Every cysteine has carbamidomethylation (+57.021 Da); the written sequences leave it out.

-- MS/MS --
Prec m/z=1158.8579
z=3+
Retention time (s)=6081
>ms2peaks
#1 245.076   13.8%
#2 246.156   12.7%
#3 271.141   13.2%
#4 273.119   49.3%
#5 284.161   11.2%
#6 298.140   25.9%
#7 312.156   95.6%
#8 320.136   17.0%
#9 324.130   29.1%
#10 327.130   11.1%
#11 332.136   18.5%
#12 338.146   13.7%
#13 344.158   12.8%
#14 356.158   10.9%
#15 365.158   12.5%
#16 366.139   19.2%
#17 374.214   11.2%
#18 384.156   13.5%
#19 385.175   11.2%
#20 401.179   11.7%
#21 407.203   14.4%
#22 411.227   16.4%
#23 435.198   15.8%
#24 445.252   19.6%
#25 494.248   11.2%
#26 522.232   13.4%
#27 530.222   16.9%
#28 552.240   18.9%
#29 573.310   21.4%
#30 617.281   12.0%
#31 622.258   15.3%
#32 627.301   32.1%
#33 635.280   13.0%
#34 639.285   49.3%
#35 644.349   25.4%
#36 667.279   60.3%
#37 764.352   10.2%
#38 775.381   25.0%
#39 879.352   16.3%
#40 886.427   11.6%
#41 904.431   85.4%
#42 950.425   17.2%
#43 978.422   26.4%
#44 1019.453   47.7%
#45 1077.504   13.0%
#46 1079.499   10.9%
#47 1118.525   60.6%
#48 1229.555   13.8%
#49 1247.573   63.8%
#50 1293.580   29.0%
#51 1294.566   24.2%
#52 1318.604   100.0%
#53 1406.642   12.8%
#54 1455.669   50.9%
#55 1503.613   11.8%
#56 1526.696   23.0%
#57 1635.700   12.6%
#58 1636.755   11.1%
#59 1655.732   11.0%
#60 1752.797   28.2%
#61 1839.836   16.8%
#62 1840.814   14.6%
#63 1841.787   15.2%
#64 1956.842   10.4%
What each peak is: 246.156 (y2 +AR), 374.214 (y3 +Q), 445.252 (y4 +A), 573.310 (y5 +Q), 644.349 (y6 +A), 775.381 (y7 +M), 904.431 (y8 +E), 1019.453 (y9 +D), 1118.525 (y10 +V), 1247.573 (y11 +E), 1318.604 (y12 +A), 1455.669 (y13 +H), 1526.696 (y14 +A), 1655.732 (y15 +E), 1752.797 (y16 +P), 1839.836 (y17 +S), 273.119 (b3 +SNA), 344.158 (b4 +A), 401.179 (b5 +G), 530.222 (b6 +E), 667.279 (b7 +H), 879.352 (b9 +PD), 978.422 (b10 +V), 1077.504 (b11 +V), 1293.580 (b13 +TD), 1406.642 (b14 +I), 1635.700 (b16 +ND), 886.427 (y8-H2O), 1229.555 (y11-H2O), 327.130 (b4-NH3), 384.156 (b5-NH3), 639.285 (a7), 245.076 (int DE), 271.141 (int AQA), 298.140 (int PEA), 312.156 (int PDV), 320.136 (int EAH-H2O), 324.130 (int GEH), 338.146 (int EAH), 385.175 (int SPEA), 411.227 (int PDVV), 435.198 (int PEAH), 627.301 (int PDVVTD), 635.280 (int PEAHAE)
Proposed sequence: SNAAGEHPDVVTDINDSPEAHAEVDEMAQAQAR
Confidence in the match: 99%
Other candidates: -
Mods: none | Monoisotopic mass: 3473.5390 Da | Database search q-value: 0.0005 | Measured neutral mass: 3473.552 Da | Stretches of unproven order: S1-A3, P8-D9, T12-D13, N15-D16, A32-R33

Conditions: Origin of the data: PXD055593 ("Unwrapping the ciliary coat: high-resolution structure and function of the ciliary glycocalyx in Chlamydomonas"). Sample origin: Chlamydomonas reinhardtii. Conditions of this sample: strain: M32; genotype: wild type; material: isolated cilia. Proteins were digested with trypsin. Spectra from Q Exactive HF, fragmentation method HCD.